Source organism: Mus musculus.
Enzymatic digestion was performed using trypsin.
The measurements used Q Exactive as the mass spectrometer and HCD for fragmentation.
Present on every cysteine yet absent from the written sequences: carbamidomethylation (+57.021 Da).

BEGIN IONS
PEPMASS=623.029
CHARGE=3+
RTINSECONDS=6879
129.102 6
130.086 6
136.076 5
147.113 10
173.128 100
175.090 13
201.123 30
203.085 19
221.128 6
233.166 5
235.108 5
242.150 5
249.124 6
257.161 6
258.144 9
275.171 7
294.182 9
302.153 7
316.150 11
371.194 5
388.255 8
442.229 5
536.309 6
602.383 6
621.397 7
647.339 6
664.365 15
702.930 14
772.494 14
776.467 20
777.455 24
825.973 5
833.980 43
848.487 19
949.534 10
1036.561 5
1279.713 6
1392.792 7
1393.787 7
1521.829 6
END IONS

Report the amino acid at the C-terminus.
Lysine, written K.

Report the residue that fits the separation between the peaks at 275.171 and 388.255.
The step is 113.084; leucine or isoleucine (L/I) has residue mass 113.084 and matches it.

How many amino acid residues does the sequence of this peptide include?
The peptide has 16 residues.

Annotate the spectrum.
- y1, 147.113
- y2, 275.171
- y3, 388.255
- y5, 602.383
- y7, 772.494
- y11++, 621.397
- y12++, 702.930
- y13++, 776.467
- y14++, 833.980
- b2, 201.123
- b3, 316.150
- y1-H2O, 129.102
- y1-NH3, 130.086
- y2-H2O, 257.161
- y2-NH3, 258.144
- a2, 173.128
- internal-LQ, 242.150
- imm Y, 136.076

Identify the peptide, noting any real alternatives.
1) SLDFYTRVLGLTLLQK - 99%

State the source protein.
Lactoylglutathione lyase (Glo1, Q9CPU0), residues 45 to 60.